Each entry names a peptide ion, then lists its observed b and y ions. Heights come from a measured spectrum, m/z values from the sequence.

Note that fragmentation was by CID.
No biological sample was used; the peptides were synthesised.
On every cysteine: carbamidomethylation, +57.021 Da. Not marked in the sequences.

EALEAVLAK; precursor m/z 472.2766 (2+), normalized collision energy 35
147.113 = 6 (y1)
201.087 = 4 (b2)
218.150 = 21 (y2)
251.173 = 1 (y5²⁺)
314.171 = 9 (b3)
315.695 = 2 (y6²⁺)
331.234 = 71 (y3)
372.237 = 34 (y7²⁺)
407.755 = 1 (y8²⁺)
430.302 = 40 (y4)
443.214 = 2 (b4)
501.340 = 100 (y5)
514.251 = 1 (b5)
613.319 = 2 (b6)
630.382 = 44 (y6)
726.403 = 1 (b7)
743.466 = 12 (y7)
797.440 = 1 (b8)
814.503 = 1 (y8)

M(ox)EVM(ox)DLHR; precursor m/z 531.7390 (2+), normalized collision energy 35
175.119 = 26 (y1)
277.085 = 37 (b2)
312.178 = 50 (y2)
344.166 = 2 (y5²⁺)
376.154 = 63 (b3)
393.700 = 16 (y6²⁺)
425.262 = 64 (y3)
444.683 = 6 (b7²⁺)
458.221 = 4 (y7²⁺)
523.189 = 90 (b4)
540.289 = 67 (y4)
638.216 = 32 (b5)
687.324 = 100 (y5)
751.300 = 18 (b6)
786.393 = 72 (y6)
888.359 = 39 (b7)
915.435 = 10 (y7)

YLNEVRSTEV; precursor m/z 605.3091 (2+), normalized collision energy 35
247.129 = 5 (y2)
277.155 = 32 (b2)
296.158 = 2 (y5²⁺)
348.177 = 5 (y3)
388.208 = 3 (b6²⁺)
391.198 = 15 (b3)
410.214 = 7 (y7²⁺)
435.209 = 14 (y4)
467.235 = 11 (y8²⁺)
482.248 = 33 (b8²⁺)
520.240 = 32 (b4)
523.777 = 22 (y9²⁺)
546.770 = 92 (b9²⁺)
591.310 = 58 (y5)
619.309 = 4 (b5)
690.378 = 50 (y6)
775.410 = 16 (b6)
819.421 = 20 (y7)
862.442 = 4 (b7)
933.464 = 100 (y8)
963.489 = 34 (b8)
1046.548 = 3 (y9)
1092.532 = 11 (b9)

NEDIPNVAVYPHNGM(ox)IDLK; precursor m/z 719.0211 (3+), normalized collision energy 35
244.093 = 6 (b2)
260.197 = 1 (y2)
318.175 = 1 (y5²⁺)
359.120 = 13 (b3)
375.224 = 1 (y3)
472.204 = 10 (b4)
472.237 = 10 (y8²⁺)
488.308 = 1 (y4)
520.763 = 1 (y9²⁺)
569.257 = 1 (b5)
602.295 = 7 (y10²⁺)
635.343 = 1 (y5)
675.328 = 1 (b12²⁺)
683.299 = 1 (b6)
687.348 = 8 (y12²⁺)
732.349 = 1 (b13²⁺)
736.882 = 1 (y13²⁺)
782.368 = 1 (b7)
793.903 = 1 (y14²⁺)
806.408 = 1 (y7)
834.378 = 1 (b15²⁺)
842.430 = 100 (y15²⁺)
853.405 = 1 (b8)
890.920 = 1 (b16²⁺)
898.972 = 10 (y16²⁺)
943.467 = 1 (y8)
948.433 = 2 (b17²⁺)
952.473 = 1 (b9)
956.485 = 42 (y17²⁺)
1021.007 = 1 (y18²⁺)
1040.519 = 1 (y9)
1115.537 = 1 (b10)
1203.583 = 1 (y10)
1212.589 = 1 (b11)
1302.651 = 1 (y11)
1373.688 = 1 (y12)
1472.757 = 1 (y13)
1780.832 = 1 (b16)

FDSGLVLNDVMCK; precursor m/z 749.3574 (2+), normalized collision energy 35
263.103 = 2 (b2)
307.143 = 9 (y2)
350.135 = 3 (b3)
407.156 = 1 (b4)
438.184 = 18 (y3)
440.207 = 1 (y7²⁺)
489.741 = 1 (y8²⁺)
520.240 = 18 (b5)
537.252 = 8 (y4)
546.283 = 1 (y9²⁺)
618.310 = 14 (y11²⁺)
619.309 = 31 (b6)
652.279 = 12 (y5)
675.823 = 2 (y12²⁺)
732.393 = 18 (b7)
766.322 = 45 (y6)
846.436 = 4 (b8)
879.406 = 100 (y7)
961.463 = 7 (b9)
978.475 = 73 (y8)
1060.531 = 11 (b10)
1091.559 = 6 (y9)
1148.580 = 8 (y10)
1191.571 = 7 (b11)
1235.612 = 8 (y11)
1350.639 = 1 (y12)
1351.602 = 7 (b12)

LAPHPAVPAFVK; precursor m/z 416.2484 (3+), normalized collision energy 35
147.113 = 1 (y1)
185.128 = 9 (b2)
210.124 = 1 (b4²⁺)
246.181 = 1 (y2)
281.173 = 2 (y5²⁺)
282.181 = 1 (b3)
294.169 = 1 (b6²⁺)
330.708 = 1 (y6²⁺)
343.703 = 1 (b7²⁺)
366.226 = 1 (y7²⁺)
392.229 = 1 (b8²⁺)
393.250 = 1 (y3)
419.240 = 1 (b4)
427.748 = 1 (b9²⁺)
464.287 = 1 (y4)
483.282 = 1 (y9²⁺)
501.282 = 1 (b10²⁺)
531.808 = 100 (y10²⁺)
550.816 = 1 (b11²⁺)
561.340 = 3 (y5)
567.327 = 4 (y11²⁺)
587.330 = 1 (b6)
660.408 = 1 (y6)
686.398 = 1 (b7)
731.445 = 1 (y7)
828.498 = 5 (y8)
854.488 = 1 (b9)
1001.557 = 1 (b10)

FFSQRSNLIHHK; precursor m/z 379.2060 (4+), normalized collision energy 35
141.082 = 1 (y3³⁺)
147.113 = 2 (y1)
178.776 = 1 (y4³⁺)
211.119 = 1 (y3²⁺)
284.172 = 1 (y2)
295.144 = 11 (b2)
324.203 = 1 (y5²⁺)
333.672 = 1 (b5²⁺)
335.530 = 3 (y8³⁺)
377.188 = 1 (b6²⁺)
378.216 = 1 (y9³⁺)
381.224 = 1 (y6²⁺)
382.176 = 1 (b3)
407.227 = 100 (y10³⁺)
410.884 = 1 (b10³⁺)
421.231 = 8 (y3)
424.741 = 1 (y7²⁺)
434.209 = 2 (b7²⁺)
456.249 = 70 (y11³⁺)
456.570 = 70 (b11³⁺)
490.751 = 10 (b8²⁺)
502.791 = 2 (y8²⁺)
510.235 = 1 (b4)
534.315 = 2 (y4)
547.293 = 1 (b9²⁺)
566.820 = 1 (y9²⁺)
610.336 = 3 (y10²⁺)
615.823 = 3 (b10²⁺)
647.399 = 1 (y5)
666.336 = 1 (b5)
684.352 = 1 (b11²⁺)
753.368 = 1 (b6)
761.442 = 1 (y6)
848.474 = 1 (y7)
867.411 = 1 (b7)
980.495 = 1 (b8)
1093.579 = 1 (b9)

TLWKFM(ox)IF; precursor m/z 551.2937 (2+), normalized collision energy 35
166.086 = 3 (y1)
215.139 = 23 (b2)
265.160 = 1 (b4²⁺)
279.170 = 4 (y2)
401.218 = 5 (b3)
412.212 = 3 (b6²⁺)
426.206 = 1 (y3)
444.228 = 7 (y6²⁺)
468.754 = 18 (b7²⁺)
500.770 = 2 (y7²⁺)
529.313 = 2 (b4)
573.274 = 2 (y4)
676.382 = 1 (b5)
701.369 = 8 (y5)
823.417 = 10 (b6)
887.448 = 100 (y6)
936.501 = 17 (b7)
1000.532 = 1 (y7)

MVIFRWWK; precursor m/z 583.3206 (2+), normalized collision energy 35
231.116 = 27 (b2)
324.189 = 1 (b5²⁺)
333.192 = 7 (y2)
338.190 = 1 (y4²⁺)
344.200 = 8 (b3)
417.228 = 1 (b6²⁺)
468.266 = 100 (y6²⁺)
491.269 = 2 (b4)
510.268 = 3 (b7²⁺)
517.800 = 30 (y7²⁺)
519.271 = 13 (y3)
647.370 = 14 (b5)
675.373 = 17 (y4)
822.441 = 63 (y5)
833.449 = 19 (b6)
935.525 = 97 (y6)
1019.528 = 43 (b7)
1034.593 = 10 (y7)

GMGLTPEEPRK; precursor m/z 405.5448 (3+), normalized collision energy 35
147.113 = 1 (y1)
152.111 = 1 (y2²⁺)
189.069 = 7 (b2)
200.637 = 1 (y3²⁺)
246.091 = 1 (b3)
265.158 = 1 (y4²⁺)
303.214 = 1 (y2)
329.680 = 1 (y5²⁺)
359.175 = 1 (b4)
378.206 = 1 (y6²⁺)
400.267 = 1 (y3)
428.730 = 6 (y7²⁺)
460.222 = 1 (b5)
485.272 = 3 (y8²⁺)
513.783 = 100 (y9²⁺)
529.309 = 1 (y4)
534.761 = 1 (b10²⁺)
579.303 = 1 (y10²⁺)
658.352 = 1 (y5)
686.318 = 1 (b7)
755.405 = 1 (y6)
815.360 = 1 (b8)
856.452 = 1 (y7)